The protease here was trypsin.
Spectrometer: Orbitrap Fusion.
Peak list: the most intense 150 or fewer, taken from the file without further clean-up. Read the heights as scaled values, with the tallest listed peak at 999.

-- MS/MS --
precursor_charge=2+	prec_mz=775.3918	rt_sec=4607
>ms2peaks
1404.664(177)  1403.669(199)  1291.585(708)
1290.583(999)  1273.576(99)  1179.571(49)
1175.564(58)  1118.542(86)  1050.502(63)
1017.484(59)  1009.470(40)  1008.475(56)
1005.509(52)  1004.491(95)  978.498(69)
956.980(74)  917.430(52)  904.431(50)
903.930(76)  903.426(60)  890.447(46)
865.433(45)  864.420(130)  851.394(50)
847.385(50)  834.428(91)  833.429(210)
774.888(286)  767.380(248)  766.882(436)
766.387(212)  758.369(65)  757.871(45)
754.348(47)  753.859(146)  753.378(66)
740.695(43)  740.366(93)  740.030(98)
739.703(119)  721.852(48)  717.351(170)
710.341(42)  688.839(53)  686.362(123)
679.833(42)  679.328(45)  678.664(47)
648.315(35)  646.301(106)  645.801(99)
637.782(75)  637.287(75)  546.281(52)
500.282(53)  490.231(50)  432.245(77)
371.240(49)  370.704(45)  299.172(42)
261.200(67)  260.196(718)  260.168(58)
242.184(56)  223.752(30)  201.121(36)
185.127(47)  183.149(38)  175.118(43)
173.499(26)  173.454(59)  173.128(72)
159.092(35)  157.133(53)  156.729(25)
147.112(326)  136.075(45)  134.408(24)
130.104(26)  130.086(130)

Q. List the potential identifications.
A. LTREWFGNNGDLK
Est. probability: 99%

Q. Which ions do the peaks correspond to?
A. y1-NH3 at 130.086, y1 at 147.112, imm(W) at 159.092, y2-H2O at 242.184, y2 at 260.196, y2 isotope at 261.200, b3 at 371.240, y4 at 432.245, b4 at 500.282, y5 at 546.281, b11-NH3 2+ at 637.287, b11 2+ at 645.801, b11 2+ isotope at 646.301, b5 at 686.362, y12-NH3 2+ at 710.341, y7 at 717.351, parent-H2O 2+ at 766.387, parent-NH3 2+ at 766.882, parent-NH3 2+ isotope at 767.380, b6 at 833.429, b6 isotope at 834.428, y8-NH3 at 847.385, y8 at 864.420, b7 at 890.447, b8 at 1004.491, y9 at 1050.502, b9 at 1118.542, b10 at 1175.564, b11 at 1290.583, b11 isotope at 1291.585, b12 at 1403.669, b12 isotope at 1404.664

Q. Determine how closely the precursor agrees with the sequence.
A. That is an error of +0.4 ppm, since the calculated m/z is 775.3915.

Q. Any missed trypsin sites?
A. The enzyme failed to cut after R3, giving a count of 1.

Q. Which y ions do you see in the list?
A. y1, y2, y4, y5, y7, y8 and y9.

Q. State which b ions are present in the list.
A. b3, b4, b5, b6, b7, b8, b9, b10, b11 and b12.